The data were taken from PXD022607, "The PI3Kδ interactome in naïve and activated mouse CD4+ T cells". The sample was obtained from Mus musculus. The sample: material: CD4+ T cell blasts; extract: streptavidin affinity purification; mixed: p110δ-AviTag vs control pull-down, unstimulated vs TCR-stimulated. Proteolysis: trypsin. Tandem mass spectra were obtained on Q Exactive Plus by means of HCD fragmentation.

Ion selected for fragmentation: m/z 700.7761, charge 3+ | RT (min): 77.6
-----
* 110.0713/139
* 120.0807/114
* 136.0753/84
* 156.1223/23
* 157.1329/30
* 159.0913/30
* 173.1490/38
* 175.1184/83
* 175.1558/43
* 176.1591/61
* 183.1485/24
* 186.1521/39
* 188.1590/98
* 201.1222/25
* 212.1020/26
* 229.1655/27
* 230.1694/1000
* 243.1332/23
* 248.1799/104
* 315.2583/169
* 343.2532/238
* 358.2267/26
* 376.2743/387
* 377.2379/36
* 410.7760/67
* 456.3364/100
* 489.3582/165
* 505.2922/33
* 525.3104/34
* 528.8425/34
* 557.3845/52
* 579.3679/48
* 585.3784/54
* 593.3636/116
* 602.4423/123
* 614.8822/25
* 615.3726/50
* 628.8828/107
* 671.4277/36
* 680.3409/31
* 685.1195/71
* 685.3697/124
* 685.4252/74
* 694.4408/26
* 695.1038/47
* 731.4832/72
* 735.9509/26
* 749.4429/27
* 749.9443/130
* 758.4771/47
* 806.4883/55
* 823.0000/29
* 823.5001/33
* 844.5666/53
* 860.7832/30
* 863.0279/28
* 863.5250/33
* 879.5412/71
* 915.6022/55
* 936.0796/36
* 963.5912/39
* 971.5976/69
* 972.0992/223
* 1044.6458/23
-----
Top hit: [+229.1629]-ILENK[+229.1629]EALELLK[+229.1629] - high
Modified residues: a TMT 6/10/11-plex tag on the N-terminus, a TMT 6/10/11-plex tag on K5 and a TMT 6/10/11-plex tag on K12
Elemental formula: C88[13C]12H173N18[15N]3O26
Theoretical neutral mass: 2099.3174 Da
Mass error: -5.2 ppm
Explained intensity: 63%
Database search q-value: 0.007
Protein's organism: Mus musculus
Neutral mass: 2099.306 Da
Order not shown by the fragments: N4-K5
Annotation: 230.17 cleaved tag, 243.13 internal-LE, 315.26 a1, 343.25 b1, 376.27 y1, 456.34 b2, 489.36 y2, 528.84 b5 2+, 557.38 a3, 585.38 b3, 593.36 b6 2+, 602.44 y3, 628.88 b7 2+, 671.43 internal-K[+229.1629]EAL, 685.43 b8 2+, 695.10 prec-NH3 3+, 731.48 y4, 749.94 b9 2+, 758.48 y9 2+, 806.49 b10 2+, 823.00 y10 2+, 823.50 y10 2+ iso1, 844.57 y5, 863.03 b11 2+, 863.53 b11 2+ iso1, 879.54 y11 2+, 915.60 y6, 1044.65 y7